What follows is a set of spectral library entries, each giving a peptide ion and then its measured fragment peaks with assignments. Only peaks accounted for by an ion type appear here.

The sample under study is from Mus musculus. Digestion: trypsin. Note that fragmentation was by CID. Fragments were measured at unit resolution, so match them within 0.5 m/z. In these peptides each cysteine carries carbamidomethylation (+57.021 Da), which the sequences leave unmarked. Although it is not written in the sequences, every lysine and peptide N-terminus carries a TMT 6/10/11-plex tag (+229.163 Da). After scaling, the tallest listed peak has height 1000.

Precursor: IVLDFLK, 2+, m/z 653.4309
343.23 : 446 = b1
376.17 : 424 = y1
442.21 : 453 = b2
443.18 : 180 = b2 isotope
555.27 : 236 = b3
636.19 : 1000 = y3
670.16 : 780 = b4
751.22 : 261 = y4
864.32 : 196 = y5
963.24 : 235 = y6
Confidence: strong, 90%

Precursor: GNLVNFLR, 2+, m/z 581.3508
175.16 : 171 = y1
271.23 : 151 = y2-NH3
514.27 : 138 = b3
572.46 : 799 = prec-H2O++
631.29 : 223 = y5-NH3
727.25 : 198 = b5
846.44 : 94 = a6
874.38 : 1000 = b6
987.55 : 798 = b7
Confidence: very strong, 99%

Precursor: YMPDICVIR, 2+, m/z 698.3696
365.30 : 49 = a1
393.27 : 166 = b1
496.28 : 44 = a2
524.29 : 280 = b2
660.35 : 1000 = y5
661.45 : 89 = y5 isotope
689.24 : 84 = prec-H2O++
736.32 : 971 = b4
737.40 : 65 = b4 isotope
849.36 : 80 = b5
872.43 : 322 = y7
1003.47 : 182 = y8
1009.40 : 74 = b6
1108.50 : 73 = b7
1221.68 : 145 = b8
Confidence: very strong, 99%